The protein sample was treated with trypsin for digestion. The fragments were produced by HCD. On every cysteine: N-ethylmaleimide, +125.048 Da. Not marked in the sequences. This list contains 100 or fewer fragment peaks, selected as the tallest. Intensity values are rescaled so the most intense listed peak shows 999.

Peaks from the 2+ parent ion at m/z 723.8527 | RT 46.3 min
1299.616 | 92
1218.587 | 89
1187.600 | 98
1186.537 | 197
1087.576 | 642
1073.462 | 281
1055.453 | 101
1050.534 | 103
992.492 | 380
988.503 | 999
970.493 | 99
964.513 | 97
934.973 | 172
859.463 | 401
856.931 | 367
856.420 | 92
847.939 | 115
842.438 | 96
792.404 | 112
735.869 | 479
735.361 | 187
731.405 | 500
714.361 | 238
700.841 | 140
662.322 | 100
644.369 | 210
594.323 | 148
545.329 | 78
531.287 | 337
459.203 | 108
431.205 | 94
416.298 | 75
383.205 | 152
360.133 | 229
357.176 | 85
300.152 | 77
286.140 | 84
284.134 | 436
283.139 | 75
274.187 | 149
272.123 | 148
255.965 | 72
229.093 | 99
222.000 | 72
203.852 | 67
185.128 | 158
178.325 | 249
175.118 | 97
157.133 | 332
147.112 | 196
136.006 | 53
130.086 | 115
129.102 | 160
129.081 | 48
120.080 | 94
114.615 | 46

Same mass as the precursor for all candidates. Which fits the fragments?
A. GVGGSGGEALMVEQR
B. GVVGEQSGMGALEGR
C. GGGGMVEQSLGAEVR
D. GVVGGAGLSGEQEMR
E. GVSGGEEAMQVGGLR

Answer: C (GGGGMVEQSLGAEVR). Matched ions (b and y): 3 for A, 1 for B, 11 for C, 1 for D and 1 for E.

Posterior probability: 99%
Marked peaks:
175.118: y1
274.187: y2
531.287: y5
644.369: y6
731.405: y7
859.463: y8
988.503: y9
1087.576: y10
229.093: b4
360.133: b5
459.203: b6
842.438: y8-NH3
970.493: y9-H2O
431.205: a6
300.152: int. AEV
357.176: int. VEQ